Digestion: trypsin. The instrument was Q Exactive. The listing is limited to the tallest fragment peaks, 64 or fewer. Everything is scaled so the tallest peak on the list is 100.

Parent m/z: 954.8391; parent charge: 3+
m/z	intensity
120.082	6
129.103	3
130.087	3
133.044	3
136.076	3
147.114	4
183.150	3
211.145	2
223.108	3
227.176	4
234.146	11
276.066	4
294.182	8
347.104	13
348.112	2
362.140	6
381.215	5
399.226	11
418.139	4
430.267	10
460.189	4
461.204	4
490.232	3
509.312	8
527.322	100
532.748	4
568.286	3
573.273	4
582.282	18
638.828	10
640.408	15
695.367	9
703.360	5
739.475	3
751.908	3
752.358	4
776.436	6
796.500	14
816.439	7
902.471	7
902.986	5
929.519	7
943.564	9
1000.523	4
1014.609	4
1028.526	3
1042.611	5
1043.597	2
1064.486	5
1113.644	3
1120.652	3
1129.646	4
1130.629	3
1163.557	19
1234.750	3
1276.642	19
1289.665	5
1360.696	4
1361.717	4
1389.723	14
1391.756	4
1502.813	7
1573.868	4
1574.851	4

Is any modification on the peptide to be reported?
Yes - trioxidation on C3 and carbamidomethylation on C16.

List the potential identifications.
IPC(triox)VGPHPTNVILLAC(cam)DAFGVLPPVSK
P(correct): 90%

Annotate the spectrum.
imm(F) (120.08), y(1)-H2O (129.10), y(1)-NH3 (130.09), imm(C(cam)) (133.04), y(1) (147.11), a(2) (183.15), b(2) (211.15), int. IL (227.18), y(2) (234.15), int. C(cam)D (276.07), int. PPV (294.18), int. AC(cam)D (347.10), b(3) (362.14), int. PPVS (381.22), int. AC(cam)DA (418.14), y(4) (430.27), int. LAC(cam)D (460.19), b(4) (461.20), y(5)-H2O (509.31), y(5) (527.32), b(10)^2 (532.75), b(11)-H2O^2 (573.27), b(11)^2 (582.28), b(12)^2 (638.83), y(6) (640.41), b(13)^2 (695.37), y(7) (739.48), b(14)^2 (751.91), y(8) (796.50), y(9) (943.56), y(10) (1014.61), b(10) (1064.49), y(11) (1129.65), b(11) (1163.56), b(12) (1276.64), y(12) (1289.67), y(13) (1360.70), b(13) (1389.72), b(14) (1502.81), b(15) (1573.87)

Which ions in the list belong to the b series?
b2, b3, b4, b10, b11, b12, b13, b14 and b15.

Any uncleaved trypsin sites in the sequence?
No missed sites.